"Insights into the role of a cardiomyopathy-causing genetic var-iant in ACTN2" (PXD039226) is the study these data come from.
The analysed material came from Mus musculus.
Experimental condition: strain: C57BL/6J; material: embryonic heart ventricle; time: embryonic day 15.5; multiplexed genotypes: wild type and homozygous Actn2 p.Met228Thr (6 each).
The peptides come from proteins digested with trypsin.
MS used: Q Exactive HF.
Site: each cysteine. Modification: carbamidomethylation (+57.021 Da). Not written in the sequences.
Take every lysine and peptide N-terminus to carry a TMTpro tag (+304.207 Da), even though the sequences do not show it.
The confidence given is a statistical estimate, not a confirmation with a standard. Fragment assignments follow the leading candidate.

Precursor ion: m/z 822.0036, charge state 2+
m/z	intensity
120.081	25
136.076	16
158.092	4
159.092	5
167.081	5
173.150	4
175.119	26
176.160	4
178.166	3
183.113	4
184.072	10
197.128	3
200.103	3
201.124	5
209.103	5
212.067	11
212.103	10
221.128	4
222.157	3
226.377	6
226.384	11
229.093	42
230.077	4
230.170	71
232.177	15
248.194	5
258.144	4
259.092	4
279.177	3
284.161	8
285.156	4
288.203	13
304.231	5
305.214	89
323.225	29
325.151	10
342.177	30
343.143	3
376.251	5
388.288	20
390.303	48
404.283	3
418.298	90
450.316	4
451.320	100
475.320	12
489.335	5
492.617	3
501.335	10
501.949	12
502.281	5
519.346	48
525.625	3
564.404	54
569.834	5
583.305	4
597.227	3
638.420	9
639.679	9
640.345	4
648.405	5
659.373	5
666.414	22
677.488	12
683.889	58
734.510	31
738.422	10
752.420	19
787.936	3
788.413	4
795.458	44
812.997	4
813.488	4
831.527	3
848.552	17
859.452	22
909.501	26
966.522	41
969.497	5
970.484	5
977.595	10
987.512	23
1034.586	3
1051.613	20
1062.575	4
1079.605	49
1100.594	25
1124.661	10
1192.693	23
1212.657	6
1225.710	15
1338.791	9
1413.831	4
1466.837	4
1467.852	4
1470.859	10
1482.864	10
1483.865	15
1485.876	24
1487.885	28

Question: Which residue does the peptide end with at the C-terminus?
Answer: Lysine, K.

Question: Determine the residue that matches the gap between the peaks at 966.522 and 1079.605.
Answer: The peaks are 113.083 apart, matching leucine or isoleucine (L/I) with residue mass 113.084.

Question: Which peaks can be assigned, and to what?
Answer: y1 at 451.32, b1 at 418.30, intact tag at 305.21, y2 at 564.40, b7 at 1079.61, a1 at 390.30, b2 at 519.35, b4 at 795.46, b6 at 966.52, y4 at 734.51, b5 at 909.50, imm(F) at 120.08, b8 at 1192.69, b3 at 666.41, a7 at 1051.61, y5 at 848.55, y8 at 1225.71, y3 at 677.49, y7 at 1124.66, y6 at 977.60, b2-18 at 501.34, a3 at 638.42, b3-18 at 648.41, precursor-17^2 at 813.49, int NGL at 285.16, precursor-18^2 at 813.00, b7-17 at 1062.58, y5-17 at 831.53

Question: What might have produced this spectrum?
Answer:
  LTFENGLLK | very strong

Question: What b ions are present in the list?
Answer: b1, b2, b3, b4, b5, b6, b7 and b8.

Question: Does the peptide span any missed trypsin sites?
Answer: No missed cleavages.

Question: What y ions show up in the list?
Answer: y1, y2, y3, y4, y5, y6, y7 and y8.

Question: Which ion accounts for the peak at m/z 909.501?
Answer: At m/z 909.501 the ion is b5, which denotes the first 5 residues (LTFEN), charge 1+.